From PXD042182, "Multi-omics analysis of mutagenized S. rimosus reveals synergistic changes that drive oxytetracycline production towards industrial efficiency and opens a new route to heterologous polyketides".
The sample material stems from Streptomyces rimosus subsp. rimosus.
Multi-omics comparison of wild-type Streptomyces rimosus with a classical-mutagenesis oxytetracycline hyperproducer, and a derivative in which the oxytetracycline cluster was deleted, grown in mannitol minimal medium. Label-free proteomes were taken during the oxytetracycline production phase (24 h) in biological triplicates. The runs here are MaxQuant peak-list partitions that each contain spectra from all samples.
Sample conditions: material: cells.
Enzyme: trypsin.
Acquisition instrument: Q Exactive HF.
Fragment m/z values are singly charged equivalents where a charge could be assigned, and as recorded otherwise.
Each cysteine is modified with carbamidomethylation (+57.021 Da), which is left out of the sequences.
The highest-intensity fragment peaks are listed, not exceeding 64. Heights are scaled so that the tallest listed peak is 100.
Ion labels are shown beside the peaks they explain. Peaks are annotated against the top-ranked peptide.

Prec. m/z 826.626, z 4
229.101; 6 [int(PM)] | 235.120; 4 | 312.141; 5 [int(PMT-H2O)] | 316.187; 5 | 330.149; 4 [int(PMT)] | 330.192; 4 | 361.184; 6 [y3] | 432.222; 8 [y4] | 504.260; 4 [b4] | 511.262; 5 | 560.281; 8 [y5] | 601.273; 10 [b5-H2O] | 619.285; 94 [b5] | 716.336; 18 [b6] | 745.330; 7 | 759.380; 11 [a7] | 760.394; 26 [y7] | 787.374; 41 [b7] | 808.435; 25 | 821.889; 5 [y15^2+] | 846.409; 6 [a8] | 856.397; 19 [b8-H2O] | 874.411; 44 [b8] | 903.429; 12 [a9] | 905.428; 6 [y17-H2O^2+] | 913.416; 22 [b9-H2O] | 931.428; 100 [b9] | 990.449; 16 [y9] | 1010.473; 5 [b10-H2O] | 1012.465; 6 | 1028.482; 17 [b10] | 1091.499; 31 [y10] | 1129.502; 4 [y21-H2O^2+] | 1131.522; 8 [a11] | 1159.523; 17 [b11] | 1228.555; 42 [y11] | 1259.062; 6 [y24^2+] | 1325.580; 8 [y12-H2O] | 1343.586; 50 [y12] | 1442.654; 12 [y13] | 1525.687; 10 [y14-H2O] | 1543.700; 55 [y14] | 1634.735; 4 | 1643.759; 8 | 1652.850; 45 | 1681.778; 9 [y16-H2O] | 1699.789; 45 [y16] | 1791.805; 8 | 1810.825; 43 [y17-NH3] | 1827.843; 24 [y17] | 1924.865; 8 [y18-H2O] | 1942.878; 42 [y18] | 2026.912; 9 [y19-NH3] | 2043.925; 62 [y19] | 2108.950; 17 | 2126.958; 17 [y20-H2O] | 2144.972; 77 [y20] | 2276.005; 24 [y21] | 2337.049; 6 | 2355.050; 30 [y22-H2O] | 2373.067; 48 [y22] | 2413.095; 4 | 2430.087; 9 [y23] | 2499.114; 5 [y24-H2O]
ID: FRAEDPASGPMTTDQGVTVDHTDDSLQAGER (prob. 99%)
Theoretical neutral mass: 3302.4746 Da; Backbone bonds with an ion: 23 of 30; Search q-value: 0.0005; Protein: Catalase (katE, A0ABY3ZCM1); Observed mass: 3302.475 Da